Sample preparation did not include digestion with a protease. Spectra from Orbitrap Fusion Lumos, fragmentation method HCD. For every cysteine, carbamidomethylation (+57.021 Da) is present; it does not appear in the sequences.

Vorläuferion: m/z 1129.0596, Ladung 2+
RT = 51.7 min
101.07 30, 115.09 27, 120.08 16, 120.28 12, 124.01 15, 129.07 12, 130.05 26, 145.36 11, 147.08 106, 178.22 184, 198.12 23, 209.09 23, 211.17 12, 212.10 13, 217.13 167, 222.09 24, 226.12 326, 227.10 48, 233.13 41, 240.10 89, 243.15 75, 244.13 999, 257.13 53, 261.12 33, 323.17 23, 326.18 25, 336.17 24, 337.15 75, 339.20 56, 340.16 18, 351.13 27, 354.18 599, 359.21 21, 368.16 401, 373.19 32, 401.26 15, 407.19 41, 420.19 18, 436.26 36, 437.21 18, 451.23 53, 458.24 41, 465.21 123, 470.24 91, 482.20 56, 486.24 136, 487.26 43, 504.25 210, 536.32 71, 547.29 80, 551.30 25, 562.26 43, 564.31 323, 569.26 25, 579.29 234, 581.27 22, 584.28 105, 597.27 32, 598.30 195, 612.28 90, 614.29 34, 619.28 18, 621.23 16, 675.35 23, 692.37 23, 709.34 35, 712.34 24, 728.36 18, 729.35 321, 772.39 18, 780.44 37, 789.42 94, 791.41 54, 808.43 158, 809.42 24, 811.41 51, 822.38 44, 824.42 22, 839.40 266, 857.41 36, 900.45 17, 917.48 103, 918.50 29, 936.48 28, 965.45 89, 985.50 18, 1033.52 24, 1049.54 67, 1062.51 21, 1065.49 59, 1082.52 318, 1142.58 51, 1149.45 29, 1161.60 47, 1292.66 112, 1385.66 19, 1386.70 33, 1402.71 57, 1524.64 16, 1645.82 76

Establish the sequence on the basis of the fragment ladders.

The precursor at m/z 1129.0596, charge 2+, has a neutral mass of 2256.105 Da.

For the y series, read from the C-terminus and start from water plus a proton (19.018):
y1 147.08: +128.06 = Q
y2 244.13: +97.05 = P
y3 407.19: +163.06 = Y
y4 504.25: +97.06 = P
y6 729.35: +225.10 = a gap, perhaps P + Q
y7 857.41: +128.06 = Q
y9 1082.52: +225.11 = a gap, perhaps P + Q
y11 1292.66: +210.14 = a gap, perhaps L/I + P
y(n) 1645.82: +353.16 = an unread stretch
Difference between MH+ and the last y ion: 611.29 = an unread stretch

b series from the N-terminal end, starting value H+ (1.007):
b(n) 240.10: +239.09 = an unread stretch
b(n) 368.16: +128.06 = Q
b(n) 465.21: +97.05 = P
b(n) 612.28: +147.07 = F
b(n) 709.34: +97.06 = P
b(n) 965.45: +256.11 = perhaps Q + Q
b(n) 1062.51: +97.06 = P

Across the two ladders, b 1062.51 to the complement of y 1082.52: 113.09 = L/I

Combined: [239.09 Da]QPFP[256.11 Da]PL[225.11 Da]Q[225.10 Da]PYPQ. These steps give only the mass of each gap. Each L may be isoleucine.

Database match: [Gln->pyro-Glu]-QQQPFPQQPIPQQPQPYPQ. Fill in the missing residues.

- [Gln->pyro-Glu]-QQ: calculated 239.091, observed 239.09
- QQ: calculated 256.117, observed 256.11
- PQ: calculated 225.111, observed 225.11
- PQ: calculated 225.111, observed 225.10
The peptide's calculated mass is 2256.096 Da.

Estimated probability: 99%
Peak labels: {"147.08": "y1", "244.13": "y2", "407.19": "y3", "504.25": "y4", "729.35": "y6", "857.41": "y7", "1082.52": "y9", "1292.66": "y11", "1645.82": "y14", "240.10": "b2", "368.16": "b3", "465.21": "b4", "612.28": "b5", "709.34": "b6", "965.45": "b8", "1062.51": "b9", "129.07": "y1-H2O", "130.05": "y1-NH3", "226.12": "y2-H2O", "227.10": "y2-NH3", "486.24": "y4-H2O", "712.34": "y6-NH3", "1065.49": "y9-NH3", "222.09": "b2-H2O", "351.13": "b3-NH3", "212.10": "a2", "340.16": "a3", "437.21": "a4", "584.28": "a5", "323.17": "internal PQP", "339.20": "internal QPI", "354.18": "internal QQP", "373.19": "internal QPF", "436.26": "internal QPIP", "451.23": "internal PQQP", "470.24": "internal QPFP", "564.31": "internal PQQPI", "579.29": "internal PQQPQ", "598.30": "internal PFPQQ", "101.07": "imm Q", "120.08": "imm F"}